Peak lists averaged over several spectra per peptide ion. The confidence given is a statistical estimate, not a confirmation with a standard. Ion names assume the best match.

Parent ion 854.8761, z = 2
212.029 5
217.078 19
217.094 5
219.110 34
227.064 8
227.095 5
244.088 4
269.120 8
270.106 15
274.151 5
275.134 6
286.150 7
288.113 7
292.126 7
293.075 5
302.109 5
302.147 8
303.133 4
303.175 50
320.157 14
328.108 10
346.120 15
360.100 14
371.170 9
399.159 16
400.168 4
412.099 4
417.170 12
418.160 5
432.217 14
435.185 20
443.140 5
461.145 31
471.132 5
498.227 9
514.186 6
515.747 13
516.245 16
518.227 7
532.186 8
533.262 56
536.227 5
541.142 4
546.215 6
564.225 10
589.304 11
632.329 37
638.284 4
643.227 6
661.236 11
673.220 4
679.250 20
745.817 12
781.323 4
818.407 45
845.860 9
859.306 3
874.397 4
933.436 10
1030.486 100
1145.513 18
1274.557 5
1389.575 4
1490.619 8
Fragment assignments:
y2 +QR: 303.175
y3 +E: 432.217
y4 +T: 533.262
y5 +V: 632.329
y6 +W: 818.407
y7 +D: 933.436
y8 +P: 1030.486
y8(2+): 515.747
y9 +D: 1145.513
y10 +E: 1274.557
y11 +D: 1389.575
y12 +T: 1490.619
y12(2+): 745.817
b2 +FA: 219.110
b3 +T: 320.157
b4 +D: 435.185
b5 +E: 564.225
b6 +D: 679.250
y2-NH3: 286.150
b3-H2O: 302.147
b4-H2O: 417.170
b5-H2O: 546.215
b6-H2O: 661.236
a5: 536.227
precursor-H2O(2+): 845.860
internal-TD: 217.078
internal-ATD-H2O: 270.106
internal-ATD: 288.113
internal-DW: 302.109
internal-DPD: 328.108
internal-TDE: 346.120
internal-DED: 360.100
internal-PDW: 399.159
internal-TDED: 461.145
internal-PDWV: 498.227
internal-DPDW: 514.186
internal-WVTE: 516.245
internal-PDW isotope: 400.168
Peptide: FATDEDPDWVTEQR 0.99
Modified residues: none; Chemical formula: C74H105N19O28; Theoretical neutral mass: 1707.7376 Da; Explained intensity: 83%; Cleavages seen: 11 of 13

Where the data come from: The material is from Zea mays. Ions fragmented via CID.